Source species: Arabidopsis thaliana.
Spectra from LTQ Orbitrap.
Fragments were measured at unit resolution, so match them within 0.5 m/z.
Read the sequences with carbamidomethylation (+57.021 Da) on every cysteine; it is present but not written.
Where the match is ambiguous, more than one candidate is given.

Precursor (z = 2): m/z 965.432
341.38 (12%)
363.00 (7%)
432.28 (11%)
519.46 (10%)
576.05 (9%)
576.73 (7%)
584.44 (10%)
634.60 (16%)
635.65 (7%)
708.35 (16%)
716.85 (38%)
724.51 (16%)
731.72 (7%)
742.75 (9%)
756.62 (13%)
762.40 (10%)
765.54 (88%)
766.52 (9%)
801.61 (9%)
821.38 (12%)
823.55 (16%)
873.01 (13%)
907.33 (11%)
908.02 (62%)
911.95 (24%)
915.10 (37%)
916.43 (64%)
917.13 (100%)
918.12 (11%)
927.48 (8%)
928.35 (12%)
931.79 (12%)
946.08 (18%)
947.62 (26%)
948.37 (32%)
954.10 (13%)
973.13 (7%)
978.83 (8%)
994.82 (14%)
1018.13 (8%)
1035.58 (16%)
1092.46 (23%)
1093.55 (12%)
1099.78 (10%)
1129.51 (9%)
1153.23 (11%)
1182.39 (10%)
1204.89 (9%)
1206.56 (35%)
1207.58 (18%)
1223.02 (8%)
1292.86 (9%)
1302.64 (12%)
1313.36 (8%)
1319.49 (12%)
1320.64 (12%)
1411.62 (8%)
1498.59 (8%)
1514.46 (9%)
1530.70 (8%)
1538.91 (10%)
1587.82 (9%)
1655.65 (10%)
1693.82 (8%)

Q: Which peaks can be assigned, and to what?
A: 432.28 (y4+) | 519.46 (y5+) | 634.60 (y6+) | 635.65 (y6+ isotope) | 716.85 (y13++ or y14-H3PO4++) | 724.51 (b7+) | 756.62 (y14-H2O++) | 765.54 (y14++) | 801.61 (y7+) | 821.38 (b8-NH3+) | 916.43 (precursor-H3PO4++) | 948.37 (y8+) | 1035.58 (y9+) | 1092.46 (y10+) | 1093.55 (y10+ isotope) | 1129.51 (b11+) | 1206.56 (y11+) | 1207.58 (y11+ isotope) | 1302.64 (y12-NH3+) | 1319.49 (y12+) | 1320.64 (y12+ isotope) | 1411.62 (b13+) | 1498.59 (b14+)

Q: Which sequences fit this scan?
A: GIDDPLLNGSFS(+79.97)DSGVTR
How sure: 98%
Runners-up: -

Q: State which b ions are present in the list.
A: b7, b11, b13 and b14.

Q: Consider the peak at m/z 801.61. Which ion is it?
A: That's y7+ at m/z 801.61, in other words the last 7 residues (SDSGVTR), charge 1+.